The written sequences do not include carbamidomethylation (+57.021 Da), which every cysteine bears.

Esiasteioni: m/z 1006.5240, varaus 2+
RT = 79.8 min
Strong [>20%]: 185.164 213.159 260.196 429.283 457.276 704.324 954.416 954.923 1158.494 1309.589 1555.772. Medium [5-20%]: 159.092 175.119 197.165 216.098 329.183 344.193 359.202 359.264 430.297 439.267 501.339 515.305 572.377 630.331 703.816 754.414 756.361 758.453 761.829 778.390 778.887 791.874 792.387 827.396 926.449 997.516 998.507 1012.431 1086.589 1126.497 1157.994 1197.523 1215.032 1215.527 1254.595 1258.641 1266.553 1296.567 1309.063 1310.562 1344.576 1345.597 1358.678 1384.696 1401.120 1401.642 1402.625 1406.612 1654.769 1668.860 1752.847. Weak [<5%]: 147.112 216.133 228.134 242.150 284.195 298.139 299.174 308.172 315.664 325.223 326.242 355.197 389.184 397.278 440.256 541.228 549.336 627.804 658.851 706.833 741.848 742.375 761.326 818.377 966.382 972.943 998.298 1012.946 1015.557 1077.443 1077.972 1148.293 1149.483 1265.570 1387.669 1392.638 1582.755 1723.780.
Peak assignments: y1 at 147.112, y2 at 260.196, y3 at 359.264, y4 at 430.297, y5 at 501.339, y6 at 572.377, y7 at 758.453, y10 at 1015.557, y11 at 1086.589, y13 at 1258.641, y14 at 1387.669, y16 at 1555.772, y16++ at 778.390, y17 at 1668.860, b2 at 216.133, b3 at 344.193, b4 at 457.276, b7 at 754.414, b9 at 926.449, b13 at 1254.595, b13++ at 627.804, b15++ at 756.361, b16 at 1582.755, b16++ at 791.874, b17++ at 827.396, b18 at 1752.847, b4-H2O at 439.267, b4-NH3 at 440.256, a4 at 429.283, parent-H2O++ at 997.516, internal-VL-CO at 185.164, internal-VL at 213.159, internal-SQ at 216.098, internal-QL at 242.150, internal-AVL at 284.195, internal-PAE at 298.139, internal-SQL at 329.183, internal-PAEGDA at 541.228, imm. W at 159.092
Rank 1: KSQLPAEGDAGAEWAAAVLK
Assignment confidence: secure
Calculated mass: 2011.0375 Da; Backbone bonds with an ion: 14 of 19; Species: Homo sapiens; Observed mass: 2011.033 Da

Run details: Sample origin: Homo sapiens. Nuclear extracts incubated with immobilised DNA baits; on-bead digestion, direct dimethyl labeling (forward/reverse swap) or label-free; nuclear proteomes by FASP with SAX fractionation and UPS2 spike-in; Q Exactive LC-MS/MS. The proteins were cleaved with trypsin. Fragmentation used: HCD.